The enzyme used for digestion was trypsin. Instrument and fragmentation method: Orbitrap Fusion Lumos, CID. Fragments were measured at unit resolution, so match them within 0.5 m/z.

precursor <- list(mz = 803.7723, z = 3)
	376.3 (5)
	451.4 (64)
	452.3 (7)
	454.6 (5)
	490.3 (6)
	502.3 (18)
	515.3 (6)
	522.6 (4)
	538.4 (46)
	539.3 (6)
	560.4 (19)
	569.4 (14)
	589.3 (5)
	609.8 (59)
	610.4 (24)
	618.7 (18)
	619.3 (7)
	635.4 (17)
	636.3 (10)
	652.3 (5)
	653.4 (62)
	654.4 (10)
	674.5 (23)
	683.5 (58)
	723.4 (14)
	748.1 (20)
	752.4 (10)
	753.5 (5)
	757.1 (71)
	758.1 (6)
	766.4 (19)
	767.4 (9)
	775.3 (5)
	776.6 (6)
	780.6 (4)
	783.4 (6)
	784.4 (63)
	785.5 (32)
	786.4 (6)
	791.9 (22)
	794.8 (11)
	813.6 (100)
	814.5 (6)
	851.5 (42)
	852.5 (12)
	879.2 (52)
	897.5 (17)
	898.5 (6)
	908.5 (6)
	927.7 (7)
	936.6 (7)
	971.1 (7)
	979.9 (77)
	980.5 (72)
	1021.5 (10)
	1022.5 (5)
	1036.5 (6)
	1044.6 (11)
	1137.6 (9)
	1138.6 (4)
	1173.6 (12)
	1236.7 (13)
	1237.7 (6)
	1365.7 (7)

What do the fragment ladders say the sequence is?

At charge 3+, a precursor m/z of 803.7723 gives a neutral mass of 2408.295 Da.

y ladder from the C-terminus, baseline water + proton = 19.018:
y1 451.4: +432.4 = K(+304.21)
y2 538.4: +87.0 = S
y3 653.4: +115.0 = D
y4 784.4: +131.0 = M
y5 897.5: +113.1 = L/I
y6 1044.6: +147.1 = F
y7 1173.6: +129.0 = E
From the final y ion to the whole peptide (MH+): 1235.7 = a gap, not read here

b series from the N-terminal end, starting value H+ (1.007):
b1 376.3: +375.3 = A with the terminal +304.21
b3 589.3: +213.0 = possibly G + R, or N + V
b4 752.4: +163.1 = Y
b5 851.5: +99.1 = V
b6 908.5: +57.0 = G
b ion 1036.5: +128.0 = possibly Q, or A + G
b ion 1137.6: +101.1 = T
b ion 1236.7: +99.1 = V
b ion 1365.7: +129.0 = E

So far the sequence reads [+304.2071]-A<213.0>YVG<128.0>TVEFLMDSK[+304.2071], with masses in place of the unread parts. Leu and Ile weigh the same, so both are written L.

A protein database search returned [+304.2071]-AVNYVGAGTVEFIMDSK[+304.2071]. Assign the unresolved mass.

VN weighs 213.111, for the gap of 213.0.
AG weighs 128.059, for the gap of 128.0.
The whole peptide comes to 2408.291 Da, against 2408.295 measured.

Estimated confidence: near certain
Labelled peaks: b1 at 376.3; y1 at 451.4; y1 iso1 at 452.3; y2 at 538.4; y2 iso1 at 539.3; b9-H2O^2 at 560.4; b9^2 at 569.4; b3 at 589.3; b10-H2O^2 at 609.8; b10^2 at 618.7; y3-H2O at 635.4; y3 at 653.4; y3 iso1 at 654.4; b11-H2O^2 at 674.5; b11^2 at 683.5; b12-H2O^2 at 748.1; b4 at 752.4; b4 iso1 at 753.5; b12^2 at 757.1; y4-H2O at 766.4; y4-H2O iso1 at 767.4; y4 at 784.4; y4 iso1 at 785.5; b13^2 at 813.6; b5 at 851.5; b5 iso1 at 852.5; b14^2 at 879.2; y5 at 897.5; y5 iso1 at 898.5; b6 at 908.5; b15^2 at 936.6; b16-H2O^2 at 971.1; b16^2 at 979.9; b8 at 1036.5; y6 at 1044.6; b9 at 1137.6; b9 iso1 at 1138.6; y7 at 1173.6; b10 at 1236.7; b10 iso1 at 1237.7; b11 at 1365.7